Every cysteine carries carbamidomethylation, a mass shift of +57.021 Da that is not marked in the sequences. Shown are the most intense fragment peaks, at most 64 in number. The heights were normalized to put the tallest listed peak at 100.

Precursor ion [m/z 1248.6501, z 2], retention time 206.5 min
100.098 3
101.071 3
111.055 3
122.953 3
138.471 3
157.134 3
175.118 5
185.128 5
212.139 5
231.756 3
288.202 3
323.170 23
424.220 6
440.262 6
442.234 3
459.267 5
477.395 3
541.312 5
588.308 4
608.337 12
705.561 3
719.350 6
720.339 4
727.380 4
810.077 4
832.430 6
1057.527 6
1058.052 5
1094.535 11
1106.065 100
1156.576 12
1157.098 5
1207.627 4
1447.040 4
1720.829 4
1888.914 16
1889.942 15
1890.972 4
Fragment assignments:
175.118  y1
288.202  y2
459.267  y4
588.308  y5
719.350  y6
832.430  y7
1094.535  y9
1207.627  y10
1057.527  y19²⁺
1106.065  y20²⁺
1156.576  y21²⁺
185.128  b2
608.337  b6
442.234  y4-NH3
1890.972  b18-H2O
157.134  a2
323.170  internal-PPQ
424.220  internal-TPPQ
101.071  immonium Q
What it could be:
1. AITPPQPASQANIIFDIMEGNLR (almost certain)
Formula: C110H178N30O34S
Calculated monoisotopic mass: 2495.2842 Da
Precursor mass error: +0.6 ppm
Matched intensity: 69%
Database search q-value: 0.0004
From protein: Fibulin-1 (FBLN1, F6PLV7)
Position in protein: 620-642
Measured neutral mass: 2495.286 Da
Order not shown by the fragments: A1-I2, P5-Q6, P7-I13, F15-D16, G20-N21

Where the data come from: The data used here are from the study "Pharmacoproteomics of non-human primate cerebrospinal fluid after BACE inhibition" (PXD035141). Species: Macaca mulatta. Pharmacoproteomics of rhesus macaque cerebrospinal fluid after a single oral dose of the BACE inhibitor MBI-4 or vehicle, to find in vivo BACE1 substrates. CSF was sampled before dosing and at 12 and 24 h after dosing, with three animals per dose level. Conditions of this sample: material: cerebrospinal fluid. The enzyme used for digestion was trypsin. Instrument = Q Exactive; fragmentation = HCD.